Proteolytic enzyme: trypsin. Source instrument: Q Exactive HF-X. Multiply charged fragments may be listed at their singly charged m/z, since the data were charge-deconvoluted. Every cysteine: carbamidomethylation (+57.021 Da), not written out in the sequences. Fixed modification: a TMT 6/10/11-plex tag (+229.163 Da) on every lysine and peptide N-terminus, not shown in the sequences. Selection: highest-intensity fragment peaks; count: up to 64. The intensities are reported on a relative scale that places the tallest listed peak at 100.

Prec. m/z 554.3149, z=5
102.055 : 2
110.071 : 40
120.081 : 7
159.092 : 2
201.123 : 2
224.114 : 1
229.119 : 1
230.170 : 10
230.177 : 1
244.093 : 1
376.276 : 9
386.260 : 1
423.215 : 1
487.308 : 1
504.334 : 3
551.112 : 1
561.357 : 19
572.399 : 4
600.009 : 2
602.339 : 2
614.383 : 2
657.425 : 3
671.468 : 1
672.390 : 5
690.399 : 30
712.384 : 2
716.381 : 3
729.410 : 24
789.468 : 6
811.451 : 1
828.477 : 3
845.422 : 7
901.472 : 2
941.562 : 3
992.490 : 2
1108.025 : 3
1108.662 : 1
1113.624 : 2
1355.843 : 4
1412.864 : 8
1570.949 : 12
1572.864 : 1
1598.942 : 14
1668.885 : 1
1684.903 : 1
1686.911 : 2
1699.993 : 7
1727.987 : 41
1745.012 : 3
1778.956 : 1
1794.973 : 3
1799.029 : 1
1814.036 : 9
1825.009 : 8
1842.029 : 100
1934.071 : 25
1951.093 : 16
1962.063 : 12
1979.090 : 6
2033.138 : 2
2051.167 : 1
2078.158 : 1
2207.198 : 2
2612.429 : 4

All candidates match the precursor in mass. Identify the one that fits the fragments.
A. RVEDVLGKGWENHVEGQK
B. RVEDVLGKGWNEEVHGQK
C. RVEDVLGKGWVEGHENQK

Answer: A
Totals of matched b and y ions: 17 for A, 12 for B and 9 for C.

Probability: 99%
Annotated peaks:
102.055	imm. E
110.071	imm. H
159.092	imm. W
201.123	internal VE-CO
229.119	internal VE
230.170	tag ion
244.093	internal EN
376.276	y1
487.308	y2-NH3
504.334	y2
561.357	y3
614.383	b3
672.390	y4-H2O
690.399	y4
712.384	b4-NH3
729.410	b4
789.468	y5
811.451	b5-NH3
828.477	b5
941.562	b6
1355.843	b8
1412.864	b9
1570.949	a10
1598.942	b10
1699.993	a11
1727.987	b11
1814.036	a12
1825.009	b12-NH3
1842.029	b12
1951.093	a13
1962.063	b13-NH3
1979.090	b13
2078.158	b14
2207.198	b15